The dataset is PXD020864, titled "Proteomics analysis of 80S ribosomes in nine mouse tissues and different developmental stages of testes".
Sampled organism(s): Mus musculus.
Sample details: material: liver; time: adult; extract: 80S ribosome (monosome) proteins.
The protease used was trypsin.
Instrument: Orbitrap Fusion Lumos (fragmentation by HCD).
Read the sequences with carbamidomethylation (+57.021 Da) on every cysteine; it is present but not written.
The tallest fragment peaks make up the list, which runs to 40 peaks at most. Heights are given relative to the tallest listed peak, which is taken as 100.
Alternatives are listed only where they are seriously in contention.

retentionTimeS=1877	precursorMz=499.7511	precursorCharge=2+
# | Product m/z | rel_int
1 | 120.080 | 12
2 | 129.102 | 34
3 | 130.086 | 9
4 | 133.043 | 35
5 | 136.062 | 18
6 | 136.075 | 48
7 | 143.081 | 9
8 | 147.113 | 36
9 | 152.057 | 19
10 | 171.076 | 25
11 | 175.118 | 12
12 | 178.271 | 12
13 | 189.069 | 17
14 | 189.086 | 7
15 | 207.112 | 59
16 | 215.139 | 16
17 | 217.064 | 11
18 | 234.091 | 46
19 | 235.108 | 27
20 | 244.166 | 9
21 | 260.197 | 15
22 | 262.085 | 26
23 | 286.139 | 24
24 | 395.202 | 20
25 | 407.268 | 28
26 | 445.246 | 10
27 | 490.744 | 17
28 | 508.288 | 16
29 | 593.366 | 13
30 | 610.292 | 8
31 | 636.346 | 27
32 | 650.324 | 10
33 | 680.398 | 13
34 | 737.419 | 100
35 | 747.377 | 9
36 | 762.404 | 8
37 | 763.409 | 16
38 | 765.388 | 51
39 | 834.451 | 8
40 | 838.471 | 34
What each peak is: 147.113 = y1, 260.197 = y2, 407.268 = y3, 593.366 = y5, 680.398 = y6, 737.419 = y7, 838.471 = y8, 262.085 = b2, 129.102 = y1-H2O, 130.086 = y1-NH3, 133.043 = a1, 234.091 = a2, 490.744 = precursor-H2O²⁺, 120.080 = imm F
Rank 1: CTGSSVFLK
How sure: very high
Modified residues: only the fixed ones | Molecular formula: C43H71N11O14S | Explained intensity: 46% | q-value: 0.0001 | Source protein: ATP-binding cassette sub-family A member 6 (Abca6, Q8K441) | Residues the ladder does not order: S5-V6
Likely interfering peptide: AYEQLGYR [z=2] - 175.118 = y1, 235.108 = b2, 395.202 = y3, 508.288 = y4, 636.346 = y5, 765.388 = y6